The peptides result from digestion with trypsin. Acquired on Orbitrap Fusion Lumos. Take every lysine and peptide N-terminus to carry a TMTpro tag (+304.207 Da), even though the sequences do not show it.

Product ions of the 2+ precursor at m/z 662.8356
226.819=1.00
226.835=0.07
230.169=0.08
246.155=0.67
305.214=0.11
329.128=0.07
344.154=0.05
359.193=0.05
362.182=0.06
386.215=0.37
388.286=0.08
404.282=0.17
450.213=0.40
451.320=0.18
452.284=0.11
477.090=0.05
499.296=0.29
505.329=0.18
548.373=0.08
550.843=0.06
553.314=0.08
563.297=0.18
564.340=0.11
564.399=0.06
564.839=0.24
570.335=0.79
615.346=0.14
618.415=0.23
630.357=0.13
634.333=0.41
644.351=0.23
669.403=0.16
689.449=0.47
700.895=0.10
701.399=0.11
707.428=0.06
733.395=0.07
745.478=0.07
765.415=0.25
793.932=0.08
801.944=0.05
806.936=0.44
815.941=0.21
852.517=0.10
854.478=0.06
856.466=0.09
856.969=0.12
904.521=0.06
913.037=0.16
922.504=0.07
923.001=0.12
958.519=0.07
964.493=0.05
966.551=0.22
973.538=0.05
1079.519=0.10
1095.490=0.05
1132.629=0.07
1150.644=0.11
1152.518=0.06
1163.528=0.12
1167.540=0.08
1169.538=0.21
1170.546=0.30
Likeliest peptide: FYWYDAR (high, 85%); alternatively another sequence or form (very low, 15%)
Chemical formula: C59[13C]7H86N12[15N]2O15; Theoretical neutral mass: 1323.6573 Da; Share of listed intensity explained: 11%; Cleavages seen: 4 of 6
Peak annotations:
226.819=1.00 (?)
226.835=0.07 (?)
230.169=0.08 (?)
246.155=0.67 (y2)
305.214=0.11 (cleaved tag)
329.128=0.07 (?)
344.154=0.05 (y3-NH3)
359.193=0.05 (?)
362.182=0.06 (?)
386.215=0.37 (?)
388.286=0.08 (?)
404.282=0.17 (?)
450.213=0.40 (?)
451.320=0.18 (?)
452.284=0.11 (b1)
477.090=0.05 (?)
499.296=0.29 (?)
505.329=0.18 (?)
548.373=0.08 (?)
550.843=0.06 (?)
553.314=0.08 (?)
563.297=0.18 (?)
564.340=0.11 (?)
564.399=0.06 (?)
564.839=0.24 (?)
570.335=0.79 (?)
615.346=0.14 (b2)
618.415=0.23 (?)
630.357=0.13 (?)
634.333=0.41 (?)
644.351=0.23 (?)
669.403=0.16 (?)
689.449=0.47 (?)
700.895=0.10 (?)
701.399=0.11 (?)
707.428=0.06 (?)
733.395=0.07 (?)
745.478=0.07 (?)
765.415=0.25 (?)
793.932=0.08 (?)
801.944=0.05 (?)
806.936=0.44 (?)
815.941=0.21 (?)
852.517=0.10 (?)
854.478=0.06 (?)
856.466=0.09 (?)
856.969=0.12 (?)
904.521=0.06 (?)
913.037=0.16 (?)
922.504=0.07 (?)
923.001=0.12 (?)
958.519=0.07 (?)
964.493=0.05 (b4)
966.551=0.22 (?)
973.538=0.05 (?)
1079.519=0.10 (b5)
1095.490=0.05 (?)
1132.629=0.07 (?)
1150.644=0.11 (?)
1152.518=0.06 (?)
1163.528=0.12 (?)
1167.540=0.08 (?)
1169.538=0.21 (?)
1170.546=0.30 (?)